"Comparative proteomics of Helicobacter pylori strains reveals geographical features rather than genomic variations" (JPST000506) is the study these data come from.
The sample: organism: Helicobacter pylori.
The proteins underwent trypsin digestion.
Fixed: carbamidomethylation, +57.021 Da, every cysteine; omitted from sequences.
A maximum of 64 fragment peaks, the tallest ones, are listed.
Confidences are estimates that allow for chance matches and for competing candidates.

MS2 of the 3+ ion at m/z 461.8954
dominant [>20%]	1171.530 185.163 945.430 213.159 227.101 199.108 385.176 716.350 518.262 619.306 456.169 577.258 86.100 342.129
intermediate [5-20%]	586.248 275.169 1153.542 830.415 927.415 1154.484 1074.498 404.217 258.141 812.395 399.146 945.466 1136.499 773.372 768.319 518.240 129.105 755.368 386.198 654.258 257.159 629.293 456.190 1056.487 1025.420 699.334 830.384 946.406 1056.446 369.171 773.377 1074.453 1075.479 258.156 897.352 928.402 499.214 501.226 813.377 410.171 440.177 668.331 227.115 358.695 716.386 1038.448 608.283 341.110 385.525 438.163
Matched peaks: 275.169: y2 +QK | 404.217: y3 +E | 518.262: y4 +N | 619.306: y5 +T | 716.350: y6 +P | 773.377: y7 +G | 830.415: y8 +G | 945.430: y9 +N[+0.9840] | 1074.453: y10 +E | 1171.530: y11 +P | 213.159: b2 +LV | 668.331: b7 | 257.159: y2-H2O | 258.141: y2-NH3 | 386.198: y3-H2O | 501.226: y4-NH3 | 699.334: y6-NH3 | 755.368: y7-H2O | 812.395: y8-H2O | 813.377: y8-NH3 | 927.415: y9-H2O | 928.402: y9-NH3 | 1056.446: y10-H2O | 1154.484: y11-NH3 | 577.258: y11-H2O++ | 185.163: a2 | 199.108: int PT | 227.101: int PE | 342.129: int PEN[+0.9840]
Best candidate: LVPEN[+0.9840]GGPTNEQK, probability 0.95
Chemical formula: C58H94N16O23
Calculated monoisotopic mass: 1382.6678 Da
Error: -2.5 ppm
Share of listed intensity explained: 66%
Protein: Probable tautomerase HP_0924 (HP_0924, O25581)
Species: Helicobacter pylori
Neutral mass: 1382.664 Da
Order not fixed by the main ion series: L1-V2, Q12-K13